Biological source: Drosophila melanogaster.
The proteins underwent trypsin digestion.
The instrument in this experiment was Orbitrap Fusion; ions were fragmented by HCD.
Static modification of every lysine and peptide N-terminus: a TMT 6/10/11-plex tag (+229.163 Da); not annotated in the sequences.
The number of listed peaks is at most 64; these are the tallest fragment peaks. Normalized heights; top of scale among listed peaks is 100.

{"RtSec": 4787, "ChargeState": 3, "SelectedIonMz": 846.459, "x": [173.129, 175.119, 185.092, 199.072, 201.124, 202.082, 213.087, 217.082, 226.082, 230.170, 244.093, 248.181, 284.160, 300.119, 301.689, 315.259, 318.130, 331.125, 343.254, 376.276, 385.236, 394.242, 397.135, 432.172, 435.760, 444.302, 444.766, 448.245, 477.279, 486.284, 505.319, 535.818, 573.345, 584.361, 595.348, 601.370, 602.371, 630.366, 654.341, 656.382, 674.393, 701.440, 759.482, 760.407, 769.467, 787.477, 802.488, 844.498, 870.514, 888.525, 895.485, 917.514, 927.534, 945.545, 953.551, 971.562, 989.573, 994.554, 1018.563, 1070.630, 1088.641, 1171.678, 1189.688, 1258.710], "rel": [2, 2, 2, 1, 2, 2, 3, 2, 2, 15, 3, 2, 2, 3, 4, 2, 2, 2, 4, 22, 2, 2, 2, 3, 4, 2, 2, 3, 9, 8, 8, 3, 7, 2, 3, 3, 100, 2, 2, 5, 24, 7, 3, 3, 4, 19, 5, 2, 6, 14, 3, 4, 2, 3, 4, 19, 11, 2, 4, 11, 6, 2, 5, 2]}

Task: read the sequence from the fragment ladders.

The precursor ion (m/z 846.459, charge 3+) has a neutral mass of 2536.355 Da.

The y ladder begins at 19.018 (water plus a proton) and is read from the C-terminus:
y1 376.276: +357.258 = K(+229.16)
y2 505.319: +129.043 = E
y3 602.371: +97.052 = P
y4 701.440: +99.069 = V
y5 802.488: +101.048 = T
y6 917.514: +115.026 = D
y7 1018.563: +101.049 = T
End of the y ladder to MH+: 1518.80 = an open gap

b series, read from the N-terminus, beginning at a proton (1.007):
b1 343.254: +342.247 = L/I with the terminal +229.16
b2 444.302: +101.048 = T
b3 573.345: +129.043 = E
b4 674.393: +101.048 = T
b5 787.477: +113.084 = L/I
b6 888.525: +101.048 = T
b7 989.573: +101.048 = T
b8 1088.641: +99.068 = V
b9 1189.688: +101.047 = T

Across the two ladders, b 1189.688 to the complement of y 1018.563: 330.12 = an open gap

These singly charged ions give only part of the sequence: LTETLTTVT[gap 330.12]TDTVPEK. Mass does not tell L from I, so L stands for either.

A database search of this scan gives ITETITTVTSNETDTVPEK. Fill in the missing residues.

Gap 330.12 -> SNE (330.118)
Whole peptide: calculated 2536.353 Da, measured 2536.355.

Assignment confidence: 0.99
Identified fragments:
173.129  internal TV-CO
199.072  internal TD-H2O
201.124  internal TV
202.082  internal SN
217.082  internal TD
226.082  internal NE-H2O
230.170  tag ion
244.093  internal NE
300.119  internal TDT-H2O
301.689  y3++
315.259  a1
318.130  internal TDT
331.125  internal SNE
343.254  b1
376.276  y1
432.172  internal TSNE
444.302  b2
505.319  y2
573.345  b3
584.361  y3-H2O
602.371  y3
656.382  b4-H2O
674.393  b4
701.440  y4
759.482  a5
769.467  b5-H2O
787.477  b5
802.488  y5
870.514  b6-H2O
888.525  b6
917.514  y6
971.562  b7-H2O
989.573  b7
1018.563  y7
1070.630  b8-H2O
1088.641  b8
1171.678  b9-H2O
1189.688  b9
1258.710  b10-H2O